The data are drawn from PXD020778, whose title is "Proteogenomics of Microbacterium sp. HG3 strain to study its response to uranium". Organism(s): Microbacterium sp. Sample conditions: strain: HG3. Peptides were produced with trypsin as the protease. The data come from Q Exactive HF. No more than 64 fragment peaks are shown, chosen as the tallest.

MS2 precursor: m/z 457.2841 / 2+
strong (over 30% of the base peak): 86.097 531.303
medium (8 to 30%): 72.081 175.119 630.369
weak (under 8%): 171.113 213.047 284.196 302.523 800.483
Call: LGLVGWLR (confident)
Mods: none; Formula: C44H72N12O9; Error: -1.0 ppm; Share of listed intensity explained: 94%; Bonds covered: 5 of 7; Measured neutral mass: 912.554 Da
Matched peaks: 86.097 (imm. L/I), 531.303 (y4), 630.369 (y5), 175.119 (y1), 72.081 (imm. V), 284.196 (b3), 800.483 (y7), 171.113 (b2)